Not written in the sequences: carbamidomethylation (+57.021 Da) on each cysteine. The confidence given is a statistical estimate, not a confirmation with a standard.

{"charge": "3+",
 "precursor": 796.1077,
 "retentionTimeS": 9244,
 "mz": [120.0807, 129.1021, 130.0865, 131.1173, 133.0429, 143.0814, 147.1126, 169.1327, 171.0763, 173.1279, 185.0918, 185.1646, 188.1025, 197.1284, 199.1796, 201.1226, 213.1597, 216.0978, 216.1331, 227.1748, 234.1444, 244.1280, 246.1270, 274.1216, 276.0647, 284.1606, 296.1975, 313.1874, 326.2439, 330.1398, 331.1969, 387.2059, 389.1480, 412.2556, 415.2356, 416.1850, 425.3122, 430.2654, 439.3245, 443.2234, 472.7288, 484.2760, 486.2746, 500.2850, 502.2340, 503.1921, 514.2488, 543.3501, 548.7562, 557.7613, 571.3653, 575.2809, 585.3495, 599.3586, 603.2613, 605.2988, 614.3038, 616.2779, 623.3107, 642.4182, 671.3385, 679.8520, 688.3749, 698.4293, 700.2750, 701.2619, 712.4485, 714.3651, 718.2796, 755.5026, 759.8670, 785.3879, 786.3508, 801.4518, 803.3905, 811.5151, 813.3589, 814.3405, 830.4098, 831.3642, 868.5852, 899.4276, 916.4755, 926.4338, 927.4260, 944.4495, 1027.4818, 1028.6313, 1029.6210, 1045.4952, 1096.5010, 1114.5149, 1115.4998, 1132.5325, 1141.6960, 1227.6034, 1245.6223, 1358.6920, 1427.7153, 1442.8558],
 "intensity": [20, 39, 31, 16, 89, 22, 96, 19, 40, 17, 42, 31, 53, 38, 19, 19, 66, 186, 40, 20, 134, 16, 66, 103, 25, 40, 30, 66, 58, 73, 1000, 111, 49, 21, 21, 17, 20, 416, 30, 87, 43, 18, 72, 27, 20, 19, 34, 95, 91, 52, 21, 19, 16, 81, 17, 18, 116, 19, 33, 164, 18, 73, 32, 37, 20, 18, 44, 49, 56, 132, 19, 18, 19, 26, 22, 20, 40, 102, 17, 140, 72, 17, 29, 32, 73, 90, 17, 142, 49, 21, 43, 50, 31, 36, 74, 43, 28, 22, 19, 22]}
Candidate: NTNICDLITSLLCLLVLVPSK, confident
Mods: only the fixed ones | Elemental formula: C105H184N26O32S2 | Theoretical neutral mass: 2385.3011 Da | Mass error: +0.1 ppm | Matched intensity: 76% | Bond coverage: 19 of 20 | Protein: Sulfate transporter (Slc26a2, Q62273) | Location: 299-319 | Neutral mass: 2385.301 Da | Residues the ladder does not order: N1-T2
Peak identities:
129.1021,y1-H2O
130.0865,y1-NH3
133.0429,imm(C(cam))
147.1126,y1
169.1327,internal VP-CO
173.1279,internal SL-CO
185.0918,internal PS
185.1646,internal LV-CO
188.1025,a2
197.1284,internal VP
199.1796,internal LI-CO
201.1226,internal SL
213.1597,internal LV
216.0978,b2
216.1331,y2-H2O
227.1748,internal LI
234.1444,y2
246.1270,internal IC-CO
274.1216,internal IC
276.0647,internal CD
284.1606,internal VPS
313.1874,y3-H2O
326.2439,internal LLV
330.1398,b3
331.1969,y3
387.2059,internal LLC
389.1480,internal ICD
412.2556,y4-H2O
425.3122,internal LVLV
430.2654,y4
439.3245,internal LLVL
443.2234,b4
486.2746,internal CLLV
502.2340,internal ICDL
503.1921,internal NICD
543.3501,y5
603.2613,b5
642.4182,y6
700.2750,b6-H2O
701.2619,b6-NH3
718.2796,b6
755.5026,y7
813.3589,b7-H2O
814.3405,b7-NH3
831.3642,b7
868.5852,y8
926.4338,b8-H2O
927.4260,b8-NH3
944.4495,b8
1027.4818,b9-H2O
1045.4952,b9
1114.5149,b10-H2O
1115.4998,b10-NH3
1132.5325,b10
1141.6960,y10
1227.6034,b11-H2O
1245.6223,b11
1358.6920,b12
1442.8558,y13

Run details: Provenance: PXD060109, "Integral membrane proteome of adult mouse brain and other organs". In terms of species, the sample is from Mus musculus. Sample details: genotype: wild type; material: intestine; extract: integral membrane fraction (carbonate-extracted); time: adult. The peptides come from proteins digested with trypsin.